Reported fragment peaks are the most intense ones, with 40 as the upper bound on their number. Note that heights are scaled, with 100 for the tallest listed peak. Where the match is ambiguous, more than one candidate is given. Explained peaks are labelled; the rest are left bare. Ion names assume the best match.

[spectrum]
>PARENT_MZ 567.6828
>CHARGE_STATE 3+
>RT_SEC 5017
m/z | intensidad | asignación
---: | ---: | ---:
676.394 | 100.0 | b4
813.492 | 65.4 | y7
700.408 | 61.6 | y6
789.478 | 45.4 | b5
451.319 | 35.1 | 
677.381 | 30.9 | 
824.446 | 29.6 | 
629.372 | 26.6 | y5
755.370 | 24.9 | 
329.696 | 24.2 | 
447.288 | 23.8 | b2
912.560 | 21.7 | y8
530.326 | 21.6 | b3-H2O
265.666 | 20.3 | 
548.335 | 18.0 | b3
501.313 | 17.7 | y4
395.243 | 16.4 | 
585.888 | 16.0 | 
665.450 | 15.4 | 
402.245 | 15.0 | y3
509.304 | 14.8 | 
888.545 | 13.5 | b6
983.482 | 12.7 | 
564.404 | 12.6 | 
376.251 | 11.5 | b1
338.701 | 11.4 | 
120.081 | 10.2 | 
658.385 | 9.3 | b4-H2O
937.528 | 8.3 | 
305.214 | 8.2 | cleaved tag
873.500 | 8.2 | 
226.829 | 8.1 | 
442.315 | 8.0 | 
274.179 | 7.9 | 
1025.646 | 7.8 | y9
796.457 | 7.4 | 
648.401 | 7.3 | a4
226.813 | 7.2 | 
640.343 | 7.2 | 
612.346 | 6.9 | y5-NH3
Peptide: [TMTpro]-AATQLVIAQVLNR
Confidence: 0.99
Monoisotopic mass: 1700.0269 Da
Error: -0.2 ppm
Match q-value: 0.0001
From protein: Valine--tRNA ligase (valS, Q6MQK8)
Location: 674-686

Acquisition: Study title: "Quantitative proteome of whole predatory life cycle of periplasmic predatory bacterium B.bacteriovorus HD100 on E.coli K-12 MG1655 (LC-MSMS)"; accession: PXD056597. In terms of species, the sample is from Bdellovibrio bacteriovorus HD100. The sample: strain: HD100 and K-12 MG1655; material: cell pellet; genotype: wild type; medium: Ca/HEPES buffer. Enzyme: trypsin. MS instrument: Orbitrap Fusion Lumos.